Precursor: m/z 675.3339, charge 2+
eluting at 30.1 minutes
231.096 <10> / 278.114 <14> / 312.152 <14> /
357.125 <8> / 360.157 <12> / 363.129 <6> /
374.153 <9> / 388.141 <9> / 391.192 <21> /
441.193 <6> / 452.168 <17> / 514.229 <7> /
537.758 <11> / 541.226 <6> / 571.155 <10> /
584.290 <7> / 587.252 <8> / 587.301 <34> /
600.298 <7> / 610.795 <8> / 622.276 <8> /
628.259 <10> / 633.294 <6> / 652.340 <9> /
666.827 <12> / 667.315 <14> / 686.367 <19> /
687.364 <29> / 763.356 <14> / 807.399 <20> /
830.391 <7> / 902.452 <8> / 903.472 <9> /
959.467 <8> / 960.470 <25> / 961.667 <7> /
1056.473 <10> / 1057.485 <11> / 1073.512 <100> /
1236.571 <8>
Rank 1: LYNGSEVPVDEK
Est. probability: 0.99
Other possibilities: none in contention
Modified residues: none | Chemical formula: C59H92N14O22 | Theoretical neutral mass: 1348.6511 Da | Precursor mass error: +1.6 ppm | Share of listed intensity explained: 53% | Bonds covered: 7 of 11 | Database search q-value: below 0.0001 | From protein: Enoyl-[acyl-carrier-protein] reductase [NADH] (fabV, A5FE91) | Organism: Flavobacterium johnsoniae | Neutral mass: 1348.653 Da | Residues the ladder does not order: S5-E6, P8-V9, D10-K12
Fragment ions: 587.301 -> y5, 686.367 -> y6, 902.452 -> y8, 1073.512 -> y10, 1236.571 -> y11, 391.192 -> b3, 763.356 -> b7, 959.467 -> b9, 374.153 -> y3-NH3, 1056.473 -> y10-NH3, 1057.485 -> b10-NH3, 666.827 -> p-NH3 2+, 278.114 -> int(YN), 312.152 -> int(PVD), 388.141 -> int(NGSE), 441.193 -> int(PVDE)

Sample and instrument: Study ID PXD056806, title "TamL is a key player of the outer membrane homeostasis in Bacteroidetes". The sample under study is from Flavobacterium johnsoniae. Conditions of this sample: medium: CYE medium. The digest was prepared with trypsin. What were the spectra measured on? timsTOF Pro.